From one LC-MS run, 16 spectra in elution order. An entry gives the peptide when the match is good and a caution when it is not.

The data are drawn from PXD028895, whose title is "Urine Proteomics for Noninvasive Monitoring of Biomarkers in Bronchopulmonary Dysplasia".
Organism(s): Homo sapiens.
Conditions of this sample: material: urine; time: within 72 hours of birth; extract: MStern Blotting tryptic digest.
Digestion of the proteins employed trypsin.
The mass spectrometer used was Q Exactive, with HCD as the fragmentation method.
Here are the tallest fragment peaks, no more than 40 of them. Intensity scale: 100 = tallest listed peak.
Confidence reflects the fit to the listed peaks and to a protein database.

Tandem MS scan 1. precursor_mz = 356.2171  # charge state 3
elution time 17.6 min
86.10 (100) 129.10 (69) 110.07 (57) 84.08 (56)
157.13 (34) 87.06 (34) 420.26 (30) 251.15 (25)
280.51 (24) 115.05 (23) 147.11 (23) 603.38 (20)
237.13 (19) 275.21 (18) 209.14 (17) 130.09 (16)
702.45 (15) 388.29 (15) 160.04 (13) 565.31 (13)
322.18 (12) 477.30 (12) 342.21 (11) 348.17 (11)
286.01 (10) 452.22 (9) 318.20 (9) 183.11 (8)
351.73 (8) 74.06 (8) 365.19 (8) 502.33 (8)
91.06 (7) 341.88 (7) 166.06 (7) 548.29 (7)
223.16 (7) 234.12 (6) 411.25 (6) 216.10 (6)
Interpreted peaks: 147.11 -> y1 | 74.06 -> y1++ | 275.21 -> y2 | 388.29 -> y3 | 502.33 -> y4 | 603.38 -> y5 | 702.45 -> y6 | 351.73 -> y6++ | 420.26 -> y7++ | 280.51 -> y7+++ | 318.20 -> y8+++ | 115.05 -> b1 | 365.19 -> b3 | 565.31 -> b5 | 129.10 -> y1-H2O | 130.09 -> y1-NH3 | 411.25 -> y7-H2O++ | 87.06 -> a1 | 209.14 -> internal HV-CO | 216.10 -> internal TN | 223.16 -> internal LH-CO | 237.13 -> internal HV | 251.15 -> internal LH | 452.22 -> internal HVTN | 84.08 -> K-NH3 immonium | 86.10 -> L/I immonium | 110.07 -> H immonium
Rank 1: (carb)-ALHVTNIKK
Confidence in the match: high
Formula: C47H83N15O13 | Source protein: Insulin-like growth factor-binding protein 1 (IGFBP1, P08833) | Order taken from the database: none

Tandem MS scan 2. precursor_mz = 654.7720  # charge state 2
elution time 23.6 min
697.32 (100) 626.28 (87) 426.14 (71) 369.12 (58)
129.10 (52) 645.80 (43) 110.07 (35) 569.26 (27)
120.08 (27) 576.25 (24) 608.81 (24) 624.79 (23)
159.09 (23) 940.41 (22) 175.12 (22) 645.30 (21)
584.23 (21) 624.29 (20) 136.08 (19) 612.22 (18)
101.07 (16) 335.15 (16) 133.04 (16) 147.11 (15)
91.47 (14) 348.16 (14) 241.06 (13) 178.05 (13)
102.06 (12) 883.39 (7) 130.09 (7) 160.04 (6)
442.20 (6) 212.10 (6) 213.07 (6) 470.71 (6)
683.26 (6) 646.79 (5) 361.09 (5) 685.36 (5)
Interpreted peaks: 175.12 -> y1 | 335.15 -> y2 | 569.26 -> y4 | 626.28 -> y5 | 697.32 -> y6 | 883.39 -> y7 | 442.20 -> y7++ | 940.41 -> y8 | 470.71 -> y8++ | 241.06 -> b2 | 369.12 -> b3 | 426.14 -> b4 | 612.22 -> b5 | 683.26 -> b6 | 213.07 -> a2 | 584.23 -> a5 | 101.07 -> Q immonium | 110.07 -> H immonium | 133.04 -> C(cam) immonium | 159.09 -> W immonium
Rank 1: C(pyrocam)PQGWAGPHC(cam)R
Confidence in the match: moderate

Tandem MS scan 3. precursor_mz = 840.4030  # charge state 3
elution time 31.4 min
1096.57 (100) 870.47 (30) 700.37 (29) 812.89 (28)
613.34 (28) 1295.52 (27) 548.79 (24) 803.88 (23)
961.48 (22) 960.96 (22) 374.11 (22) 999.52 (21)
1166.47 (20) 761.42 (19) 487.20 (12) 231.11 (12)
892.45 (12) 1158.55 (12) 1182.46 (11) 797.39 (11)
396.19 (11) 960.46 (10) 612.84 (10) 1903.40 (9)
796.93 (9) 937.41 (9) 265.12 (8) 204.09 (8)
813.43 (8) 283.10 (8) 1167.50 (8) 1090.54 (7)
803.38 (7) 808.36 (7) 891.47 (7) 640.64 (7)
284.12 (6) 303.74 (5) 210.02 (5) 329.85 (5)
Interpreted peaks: 613.34 -> y5 | 700.37 -> y6 | 870.47 -> y8 | 999.52 -> y9 | 1096.57 -> y10 | 548.79 -> y10++ | 612.84 -> y11++ | 960.46 -> y17++ | 374.11 -> b3 | 487.20 -> b4 | 937.41 -> b8 | 1166.47 -> b10 | 1295.52 -> b11 | 284.12 -> internal PEG | 960.96 -> y17++ 13C
Rank 1: (fo)-GQC(cam)IIHAENDEKPEGLSPNLNR
Confidence in the match: high
Formula: C104H167N33O38S | Source protein: Alpha-fetoprotein (AFP, P02771) | Order taken from the database: G1-C3, H6-E8, N9-D10, G15-L16, P18-R22

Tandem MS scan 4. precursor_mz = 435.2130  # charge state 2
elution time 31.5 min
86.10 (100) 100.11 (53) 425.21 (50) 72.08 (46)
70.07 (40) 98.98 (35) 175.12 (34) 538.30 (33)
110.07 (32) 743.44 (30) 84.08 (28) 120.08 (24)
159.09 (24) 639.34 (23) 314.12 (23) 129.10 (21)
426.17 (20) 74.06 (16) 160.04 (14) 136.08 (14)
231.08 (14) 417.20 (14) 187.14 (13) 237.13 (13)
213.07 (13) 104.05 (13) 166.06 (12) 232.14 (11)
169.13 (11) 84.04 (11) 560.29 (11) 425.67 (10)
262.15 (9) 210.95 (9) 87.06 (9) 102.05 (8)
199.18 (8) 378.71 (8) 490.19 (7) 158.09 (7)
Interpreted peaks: 175.12 -> y1 | 262.15 -> y2 | 425.21 -> y3 | 538.30 -> y4 | 639.34 -> y5 | 160.04 -> b1 | 231.08 -> b2 | 158.09 -> y1-NH3 | 213.07 -> b2-H2O | 314.12 -> b3-H2O | 74.06 -> T immonium | 86.10 -> L/I immonium | 104.05 -> M immonium | 136.08 -> Y immonium
Rank 1: (fo)-MATLYSR
Confidence in the match: high
Formula: C37H60N10O12S | Source protein: Prostaglandin-H2 D-isomerase (PTGDS, P41222) | Order taken from the database: none

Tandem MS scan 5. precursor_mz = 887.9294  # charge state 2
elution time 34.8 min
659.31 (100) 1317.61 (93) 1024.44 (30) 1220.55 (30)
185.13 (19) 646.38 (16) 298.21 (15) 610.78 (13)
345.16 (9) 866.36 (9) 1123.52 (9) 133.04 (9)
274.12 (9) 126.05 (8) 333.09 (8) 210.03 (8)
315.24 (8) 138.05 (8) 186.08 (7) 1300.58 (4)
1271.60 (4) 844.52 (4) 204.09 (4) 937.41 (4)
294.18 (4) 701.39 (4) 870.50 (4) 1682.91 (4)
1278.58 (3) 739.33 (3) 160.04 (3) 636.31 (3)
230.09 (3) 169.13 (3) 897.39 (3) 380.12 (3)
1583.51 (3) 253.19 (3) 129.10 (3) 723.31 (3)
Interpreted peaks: 866.36 -> y7 | 937.41 -> y8 | 1024.44 -> y9 | 1123.52 -> y10 | 1220.55 -> y11 | 610.78 -> y11++ | 1317.61 -> y12 | 659.31 -> y12++ | 739.33 -> y13++ | 185.13 -> b2 | 298.21 -> b3 | 1300.58 -> y12-NH3 | 274.12 -> internal LC(cam) | 294.18 -> internal PPV | 345.16 -> internal ALC(cam) | 133.04 -> C(cam) immonium
Rank 1: LALC(cam)PPVSAS(fo)C(cam)SEVTR
Confidence in the match: very low
Other contenders: LALC(cam)PPVSASC(cam)S(fo)EVTR, very low; LALC(cam)PPVSASC(cam)SEVT(fo)R, very low
Too few site-determining ions to place the modification firmly.
Source protein: Insulin-like growth factor-binding protein 1 (IGFBP1, P08833)

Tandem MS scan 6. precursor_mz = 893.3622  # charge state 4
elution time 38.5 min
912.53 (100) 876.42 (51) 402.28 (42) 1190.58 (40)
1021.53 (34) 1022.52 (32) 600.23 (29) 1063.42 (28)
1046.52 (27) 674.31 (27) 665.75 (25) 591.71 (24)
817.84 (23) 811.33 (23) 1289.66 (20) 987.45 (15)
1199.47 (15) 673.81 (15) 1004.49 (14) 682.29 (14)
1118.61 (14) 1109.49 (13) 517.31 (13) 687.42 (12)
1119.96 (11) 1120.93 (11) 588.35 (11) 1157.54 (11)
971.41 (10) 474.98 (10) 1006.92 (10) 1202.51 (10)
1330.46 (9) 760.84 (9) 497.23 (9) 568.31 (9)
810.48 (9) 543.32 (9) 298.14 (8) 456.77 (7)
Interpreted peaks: 402.28 -> y3 | 517.31 -> y4 | 588.35 -> y5 | 687.42 -> y6 | 912.53 -> y8 | 456.77 -> y8++ | 674.31 -> y11++ | 817.84 -> y14++ | 1063.42 -> y18++ | 1119.96 -> y19++ | 682.29 -> b6 | 811.33 -> b7 | 1199.47 -> b10 | 600.23 -> b10++ | 665.75 -> b11++ | 591.71 -> b10-NH3++
Rank 1: DGLC(cam)HVEC(cam)NNMLNDFDDGDC(cam)C(cam)DPQVADVRK at M+2
Confidence in the match: high
Formula: C141H218N44O55S5 | Source protein: Pappalysin-2 (PAPPA2, Q9BXP8) | Order taken from the database: D1-V6, C8-N10, N13-D16, D17-D19, C20-D22, P23-Q24, V28-K30

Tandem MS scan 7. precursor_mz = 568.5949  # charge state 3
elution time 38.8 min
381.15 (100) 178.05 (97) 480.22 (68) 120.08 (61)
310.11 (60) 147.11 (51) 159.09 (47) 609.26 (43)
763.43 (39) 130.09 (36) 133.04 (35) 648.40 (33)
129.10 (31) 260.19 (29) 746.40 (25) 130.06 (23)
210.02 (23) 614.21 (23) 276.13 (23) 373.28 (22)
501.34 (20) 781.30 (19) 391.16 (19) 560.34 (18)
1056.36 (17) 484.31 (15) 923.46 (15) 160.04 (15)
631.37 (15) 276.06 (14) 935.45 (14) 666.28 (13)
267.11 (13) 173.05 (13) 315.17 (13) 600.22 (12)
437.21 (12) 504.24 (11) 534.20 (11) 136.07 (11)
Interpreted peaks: 147.11 -> y1 | 260.19 -> y2 | 373.28 -> y3 | 501.34 -> y4 | 648.40 -> y5 | 763.43 -> y6 | 923.46 -> y7 | 173.05 -> b1 | 310.11 -> b2 | 381.15 -> b3 | 480.22 -> b4 | 609.26 -> b5 | 666.28 -> b6 | 781.30 -> b7 | 391.16 -> b7++ | 1056.36 -> b9 | 129.10 -> y1-H2O | 130.09 -> y1-NH3 | 484.31 -> y4-NH3 | 631.37 -> y5-NH3 | 746.40 -> y6-NH3 | 276.06 -> internal DC(cam) | 276.13 -> internal FQ | 437.21 -> internal HAVE | 504.24 -> internal DFQL | 120.08 -> F immonium | 133.04 -> C(cam) immonium
Rank 1: (carb)-EHAVEGDC(cam)DFQLLK
Confidence in the match: high
Formula: C72H110N20O26S | Source protein: Alpha-2-HS-glycoprotein (AHSG, P02765) | Order taken from the database: none

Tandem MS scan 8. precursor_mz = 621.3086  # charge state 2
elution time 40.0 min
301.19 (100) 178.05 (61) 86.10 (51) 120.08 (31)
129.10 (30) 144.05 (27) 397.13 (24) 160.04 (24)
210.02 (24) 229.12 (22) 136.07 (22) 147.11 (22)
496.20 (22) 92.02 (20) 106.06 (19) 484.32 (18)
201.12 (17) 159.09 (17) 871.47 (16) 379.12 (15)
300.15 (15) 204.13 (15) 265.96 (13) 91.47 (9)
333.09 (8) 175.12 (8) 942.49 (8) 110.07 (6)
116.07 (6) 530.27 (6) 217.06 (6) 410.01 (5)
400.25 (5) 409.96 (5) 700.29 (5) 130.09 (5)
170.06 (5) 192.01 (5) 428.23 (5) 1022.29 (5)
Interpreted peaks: 147.11 -> y1 | 204.13 -> y2 | 301.19 -> y3 | 400.25 -> y4 | 700.29 -> b6 | 129.10 -> y1-H2O | 130.09 -> y1-NH3 | 397.13 -> b4-H2O | 496.20 -> b5-H2O | 428.23 -> internal VWAA | 159.09 -> W immonium
Rank 1: (fo)-DSPSVWAAVPGK
Confidence in the match: low
Other contenders: DSPS(fo)VWAAVPGK, very low
Too few site-determining ions to place the modification firmly.
Source protein: Profilin-1 (PFN1, P07737)

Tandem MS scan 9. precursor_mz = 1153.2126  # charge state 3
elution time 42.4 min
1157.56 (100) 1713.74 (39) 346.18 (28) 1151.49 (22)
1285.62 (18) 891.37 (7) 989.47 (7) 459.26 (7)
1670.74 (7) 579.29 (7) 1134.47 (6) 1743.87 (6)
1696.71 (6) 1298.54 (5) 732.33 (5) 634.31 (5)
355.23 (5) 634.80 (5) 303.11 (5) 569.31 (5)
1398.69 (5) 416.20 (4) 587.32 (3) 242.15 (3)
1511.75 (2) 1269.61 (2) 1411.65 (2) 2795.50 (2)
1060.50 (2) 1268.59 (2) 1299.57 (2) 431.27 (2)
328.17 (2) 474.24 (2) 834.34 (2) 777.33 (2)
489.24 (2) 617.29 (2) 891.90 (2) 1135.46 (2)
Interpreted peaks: -
Rank 1: no confident match

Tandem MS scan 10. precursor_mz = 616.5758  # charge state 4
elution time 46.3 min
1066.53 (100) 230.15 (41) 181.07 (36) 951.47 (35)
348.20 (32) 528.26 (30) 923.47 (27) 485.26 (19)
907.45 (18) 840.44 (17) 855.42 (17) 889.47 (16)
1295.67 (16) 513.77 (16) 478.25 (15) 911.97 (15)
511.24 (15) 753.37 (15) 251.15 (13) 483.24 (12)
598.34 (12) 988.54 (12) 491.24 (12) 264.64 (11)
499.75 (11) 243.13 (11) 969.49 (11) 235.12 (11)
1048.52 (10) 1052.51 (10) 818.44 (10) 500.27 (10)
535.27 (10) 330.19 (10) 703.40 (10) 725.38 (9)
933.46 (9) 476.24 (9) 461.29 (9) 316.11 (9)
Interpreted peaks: -
Rank 1: unidentified

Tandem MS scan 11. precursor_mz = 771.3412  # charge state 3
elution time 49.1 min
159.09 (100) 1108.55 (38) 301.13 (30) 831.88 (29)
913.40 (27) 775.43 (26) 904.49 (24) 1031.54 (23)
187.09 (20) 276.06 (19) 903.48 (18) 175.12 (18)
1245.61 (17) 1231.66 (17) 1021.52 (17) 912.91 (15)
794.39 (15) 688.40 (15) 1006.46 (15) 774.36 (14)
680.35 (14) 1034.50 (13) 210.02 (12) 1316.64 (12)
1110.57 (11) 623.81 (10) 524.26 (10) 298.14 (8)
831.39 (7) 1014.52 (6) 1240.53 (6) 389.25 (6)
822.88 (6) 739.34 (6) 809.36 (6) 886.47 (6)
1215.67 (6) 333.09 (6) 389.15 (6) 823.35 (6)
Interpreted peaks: 175.12 -> y1 | 524.26 -> y3 | 680.35 -> y5 | 794.39 -> y6 | 1021.52 -> y8 | 1108.55 -> y9 | 1245.61 -> y10 | 1316.64 -> y11 | 774.36 -> y13++ | 831.88 -> y14++ | 913.40 -> y15++ | 301.13 -> b3 | 822.88 -> y14-H2O++ | 823.35 -> y14-NH3++ | 159.09 -> W immonium
Rank 1: GGWWYN(deam)AC(cam)AHSNLNGVWYR
Confidence in the match: high
Formula: C106H138N30O28S | Order taken from the database: G1-W3, A7-C8, N12-L13, G15-V16, W17-Y18

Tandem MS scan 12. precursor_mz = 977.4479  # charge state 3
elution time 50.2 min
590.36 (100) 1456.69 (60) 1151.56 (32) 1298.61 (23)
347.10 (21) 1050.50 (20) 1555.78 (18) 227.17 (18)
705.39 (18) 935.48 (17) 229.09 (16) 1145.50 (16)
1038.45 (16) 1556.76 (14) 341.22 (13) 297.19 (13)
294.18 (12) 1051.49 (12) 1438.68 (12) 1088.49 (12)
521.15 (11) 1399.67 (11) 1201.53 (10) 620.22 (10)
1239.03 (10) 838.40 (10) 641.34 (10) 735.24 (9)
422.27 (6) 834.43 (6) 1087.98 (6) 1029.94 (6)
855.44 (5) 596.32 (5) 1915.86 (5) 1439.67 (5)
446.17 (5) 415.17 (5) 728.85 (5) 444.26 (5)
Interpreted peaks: -
Rank 1: no peptide assigned

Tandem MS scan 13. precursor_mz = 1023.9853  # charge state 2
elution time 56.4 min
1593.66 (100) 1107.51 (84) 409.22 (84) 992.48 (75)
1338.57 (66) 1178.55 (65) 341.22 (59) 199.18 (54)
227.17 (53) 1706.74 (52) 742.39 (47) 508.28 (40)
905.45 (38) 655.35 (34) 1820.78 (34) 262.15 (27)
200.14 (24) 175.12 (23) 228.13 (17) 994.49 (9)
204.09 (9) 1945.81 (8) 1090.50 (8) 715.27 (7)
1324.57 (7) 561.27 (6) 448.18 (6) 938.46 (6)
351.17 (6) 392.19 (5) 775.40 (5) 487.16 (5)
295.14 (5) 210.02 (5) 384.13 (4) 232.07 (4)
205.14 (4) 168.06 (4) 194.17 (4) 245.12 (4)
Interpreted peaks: 175.12 -> y1 | 262.15 -> y2 | 409.22 -> y3 | 508.28 -> y4 | 655.35 -> y5 | 742.39 -> y6 | 905.45 -> y7 | 992.48 -> y8 | 1107.51 -> y9 | 1178.55 -> y10 | 1338.57 -> y11 | 1593.66 -> y14 | 1706.74 -> y15 | 1820.78 -> y16 | 227.17 -> b2 | 341.22 -> b3 | 245.12 -> y2-NH3 | 392.19 -> y3-NH3 | 199.18 -> a2 | 200.14 -> internal LN-CO | 228.13 -> internal LN | 232.07 -> internal C(cam)A
Rank 1: LLNLD(-h2o)GTC(cam)ADSYSFVFSR
Confidence in the match: moderate
Other contenders: LLNLDGT(-h2o)C(cam)ADSYSFVFSR, very low
Too few site-determining ions to place the modification firmly.
Source protein: Retinol-binding protein 4 (RBP4, P02753)

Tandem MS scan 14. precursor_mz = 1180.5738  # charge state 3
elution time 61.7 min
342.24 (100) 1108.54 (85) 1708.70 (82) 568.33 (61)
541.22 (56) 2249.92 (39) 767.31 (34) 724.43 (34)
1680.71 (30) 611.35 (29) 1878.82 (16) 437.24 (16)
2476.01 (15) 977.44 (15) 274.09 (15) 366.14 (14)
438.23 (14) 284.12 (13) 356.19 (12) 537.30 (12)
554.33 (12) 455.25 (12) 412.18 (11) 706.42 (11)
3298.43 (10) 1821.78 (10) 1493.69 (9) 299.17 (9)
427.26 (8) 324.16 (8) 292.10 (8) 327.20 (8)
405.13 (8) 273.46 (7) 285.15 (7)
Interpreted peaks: 342.24 -> y3 | 568.33 -> y5 | 1108.54 -> y10 | 1493.69 -> y27++ | 455.25 -> b5 | 554.33 -> b6 | 611.35 -> b7 | 724.43 -> b8 | 1878.82 -> y17-NH3 | 437.24 -> b5-H2O | 438.23 -> b5-NH3 | 537.30 -> b6-NH3 | 706.42 -> b8-H2O | 427.26 -> a5 | 284.12 -> internal PGE | 285.15 -> internal QGV | 299.17 -> internal VAQ | 327.20 -> internal GVGI | 356.19 -> internal VAQG | 412.18 -> internal PGEQ | 541.22 -> internal PGEQE
Rank 1: VVAQGVGIPEDSIFTMADRGEC(cam)VPGEQEPEPIL
Confidence in the match: low

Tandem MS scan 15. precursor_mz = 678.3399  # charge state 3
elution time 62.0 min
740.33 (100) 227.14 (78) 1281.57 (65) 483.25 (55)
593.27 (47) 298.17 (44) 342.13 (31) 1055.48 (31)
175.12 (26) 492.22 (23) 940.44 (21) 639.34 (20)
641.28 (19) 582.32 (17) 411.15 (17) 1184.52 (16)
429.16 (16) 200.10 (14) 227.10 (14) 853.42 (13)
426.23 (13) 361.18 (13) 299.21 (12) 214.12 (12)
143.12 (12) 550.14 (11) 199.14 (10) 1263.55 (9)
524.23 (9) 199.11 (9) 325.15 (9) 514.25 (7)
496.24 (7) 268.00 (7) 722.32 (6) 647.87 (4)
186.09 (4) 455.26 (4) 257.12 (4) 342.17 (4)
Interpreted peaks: 175.12 -> y1 | 361.18 -> y3 | 492.22 -> y4 | 593.27 -> y5 | 740.33 -> y6 | 853.42 -> y7 | 940.44 -> y8 | 1055.48 -> y9 | 1184.52 -> y10 | 1281.57 -> y11 | 227.14 -> b2 | 298.17 -> b3 | 426.23 -> b4 | 483.25 -> b5 | 582.32 -> b6 | 639.34 -> b7 | 722.32 -> y6-H2O | 1263.55 -> y11-H2O | 199.14 -> a2 | 455.26 -> a5 | 186.09 -> internal QG | 200.10 -> internal AQ | 214.12 -> internal GVG | 257.12 -> internal AQG | 342.13 -> internal PED | 429.16 -> internal PEDS
Rank 1: (fo)-VVAQGVGIPEDSIFTMADR
Confidence in the match: high
Formula: C88H141N23O30S | Source protein: Protein AMBP (AMBP, P02760) | Order taken from the database: V1-V2, A17-D18

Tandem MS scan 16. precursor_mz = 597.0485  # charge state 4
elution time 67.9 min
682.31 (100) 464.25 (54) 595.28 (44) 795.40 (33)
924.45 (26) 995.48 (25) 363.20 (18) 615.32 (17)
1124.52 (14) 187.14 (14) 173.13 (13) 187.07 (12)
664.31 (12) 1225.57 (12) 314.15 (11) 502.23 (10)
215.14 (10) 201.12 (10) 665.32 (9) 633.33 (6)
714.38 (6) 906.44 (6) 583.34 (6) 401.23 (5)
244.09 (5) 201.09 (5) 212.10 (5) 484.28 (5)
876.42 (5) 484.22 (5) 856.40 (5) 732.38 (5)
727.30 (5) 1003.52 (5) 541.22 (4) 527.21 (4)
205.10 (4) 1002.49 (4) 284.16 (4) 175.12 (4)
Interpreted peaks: 175.12 -> y1 | 363.20 -> y3 | 464.25 -> y4 | 595.28 -> y5 | 682.31 -> y6 | 795.40 -> y7 | 924.45 -> y8 | 995.48 -> y9 | 1124.52 -> y10 | 1225.57 -> y11 | 876.42 -> y17++ | 633.33 -> b6 | 664.31 -> y6-H2O | 906.44 -> y8-H2O | 314.15 -> b3-H2O | 502.23 -> b5-H2O | 615.32 -> b6-H2O | 714.38 -> b7-H2O | 205.10 -> a2 | 173.13 -> internal TV-CO | 187.07 -> internal GE | 187.14 -> internal TL-CO | 201.09 -> internal EA | 201.12 -> internal TV | 215.14 -> internal TL | 244.09 -> internal GEG
Rank 1: MTVSTLVLGEGATEAEISMTSTR at M+1
Confidence in the match: very high
Formula: C98H170N26O38S2 | Source protein: Protein AMBP (AMBP, P02760) | Order taken from the database: M1-L6, V7-A12, S21-T22